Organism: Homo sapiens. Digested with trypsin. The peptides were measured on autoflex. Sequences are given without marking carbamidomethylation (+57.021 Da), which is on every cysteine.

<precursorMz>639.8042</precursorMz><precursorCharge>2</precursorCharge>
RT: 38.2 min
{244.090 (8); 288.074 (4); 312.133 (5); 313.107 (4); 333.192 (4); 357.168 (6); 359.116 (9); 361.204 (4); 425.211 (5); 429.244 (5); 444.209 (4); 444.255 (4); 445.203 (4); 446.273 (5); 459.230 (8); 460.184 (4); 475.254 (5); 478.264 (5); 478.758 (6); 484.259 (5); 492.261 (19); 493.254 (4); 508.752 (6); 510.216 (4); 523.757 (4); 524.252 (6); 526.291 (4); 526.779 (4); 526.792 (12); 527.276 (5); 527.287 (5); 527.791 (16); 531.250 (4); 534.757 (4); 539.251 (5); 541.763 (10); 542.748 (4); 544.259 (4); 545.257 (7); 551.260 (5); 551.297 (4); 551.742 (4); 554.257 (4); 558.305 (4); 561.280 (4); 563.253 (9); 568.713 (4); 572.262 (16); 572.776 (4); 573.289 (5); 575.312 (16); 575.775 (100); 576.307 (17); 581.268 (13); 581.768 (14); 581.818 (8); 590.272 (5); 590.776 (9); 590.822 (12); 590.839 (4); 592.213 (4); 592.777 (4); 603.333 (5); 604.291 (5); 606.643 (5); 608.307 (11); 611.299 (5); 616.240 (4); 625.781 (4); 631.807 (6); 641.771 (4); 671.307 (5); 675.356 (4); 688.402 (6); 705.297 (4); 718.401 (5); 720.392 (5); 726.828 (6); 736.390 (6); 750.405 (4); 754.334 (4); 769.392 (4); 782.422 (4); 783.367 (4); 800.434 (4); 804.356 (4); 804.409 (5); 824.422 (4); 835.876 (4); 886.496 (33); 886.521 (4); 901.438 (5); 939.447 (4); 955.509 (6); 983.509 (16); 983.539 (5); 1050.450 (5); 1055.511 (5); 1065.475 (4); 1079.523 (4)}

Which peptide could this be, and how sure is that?
GAPS(+79.97)PTLELASR 0.99

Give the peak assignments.
333.192 = y3 +ASR | 446.273 = y4 +L | 575.312 = y5 +E | 688.402 = y6 +L | 886.496 = y8 +PT | 575.775 = y10^2 +PS(+79.97) | 611.299 = y11^2 +A | 429.244 = y4-NH3 | 955.509 = y9-H3PO4 | 478.264 = y9-H3PO4^2 | 526.792 = y10-H3PO4^2 | 590.822 = parent-H3PO4^2